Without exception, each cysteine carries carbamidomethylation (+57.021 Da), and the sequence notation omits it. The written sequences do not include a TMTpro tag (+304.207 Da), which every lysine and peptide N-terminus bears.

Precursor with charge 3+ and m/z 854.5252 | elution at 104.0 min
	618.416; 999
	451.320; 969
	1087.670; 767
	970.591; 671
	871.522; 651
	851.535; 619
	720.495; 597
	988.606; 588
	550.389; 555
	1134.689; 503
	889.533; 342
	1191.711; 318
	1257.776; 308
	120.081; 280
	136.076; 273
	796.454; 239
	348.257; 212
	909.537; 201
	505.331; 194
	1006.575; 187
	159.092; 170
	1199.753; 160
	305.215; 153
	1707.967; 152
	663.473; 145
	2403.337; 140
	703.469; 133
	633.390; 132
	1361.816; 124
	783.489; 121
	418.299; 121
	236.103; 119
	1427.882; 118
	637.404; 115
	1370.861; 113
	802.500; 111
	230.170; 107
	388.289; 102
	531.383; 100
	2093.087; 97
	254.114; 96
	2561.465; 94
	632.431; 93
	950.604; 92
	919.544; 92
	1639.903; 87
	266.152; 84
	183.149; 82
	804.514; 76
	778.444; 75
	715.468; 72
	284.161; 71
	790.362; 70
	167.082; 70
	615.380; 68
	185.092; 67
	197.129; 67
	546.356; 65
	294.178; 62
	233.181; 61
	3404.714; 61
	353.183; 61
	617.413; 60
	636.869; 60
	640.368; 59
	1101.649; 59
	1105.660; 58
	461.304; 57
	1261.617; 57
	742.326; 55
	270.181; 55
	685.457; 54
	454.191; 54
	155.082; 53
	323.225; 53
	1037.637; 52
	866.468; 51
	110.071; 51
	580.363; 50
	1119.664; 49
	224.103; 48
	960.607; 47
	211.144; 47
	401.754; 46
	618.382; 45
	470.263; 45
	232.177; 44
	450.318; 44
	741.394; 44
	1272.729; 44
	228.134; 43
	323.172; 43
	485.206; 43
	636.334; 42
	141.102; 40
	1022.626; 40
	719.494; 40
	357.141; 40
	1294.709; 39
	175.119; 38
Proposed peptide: SILPSSVVIGLGPSVMGLVK
Estimated confidence: 98%
PTMs: only the fixed ones; Formula: C105[13C]14H207N23[15N]4O31S; Mass error: +0.6 ppm; Matched intensity: 64%; Protein match: Protein RRP5 homolog (Pdcd11, D3ZNI3); Location: 1339-1358; Protein's organism: Rattus norvegicus; Precursor neutral mass: 2560.554 Da; Residues whose order the peaks leave open: S1-I2
Assignments: int(GP) = 155.08; int(PS-H2O) = 167.08; int(LP-CO) = 183.15; int(PS) = 185.09; int(LP) = 211.14; int(GLG) = 228.13; int(PSV-H2O) = 266.15; int(VIG) = 270.18; int(PSV) = 284.16; tag ion = 305.22; y1 = 451.32; int(PSSVV) = 470.26; b2 = 505.33; y2 = 550.39; b3 = 618.42; y3 = 663.47; y4-NH3 = 703.47; b4 = 715.47; y4 = 720.50; b5 = 802.50; y5 = 851.54; b6-H2O = 871.52; b6 = 889.53; y6 = 950.60; a7 = 960.61; b7-H2O = 970.59; b7 = 988.61; y7 = 1037.64; b8 = 1087.67; y8 = 1134.69; y9 = 1191.71; b10 = 1257.78; y11 = 1361.82; b11 = 1370.86; b12 = 1427.88

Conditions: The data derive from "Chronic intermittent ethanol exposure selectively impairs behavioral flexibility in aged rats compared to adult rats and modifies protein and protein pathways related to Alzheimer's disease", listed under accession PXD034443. The sample is from Rattus norvegicus. Recorded for this sample: material: hippocampus; time: aged (70 weeks old at start); tmt mix: ethanol gavage and water gavage rats; fraction: 4. Digested with trypsin. Measurements were performed with Q Exactive HF as the instrument.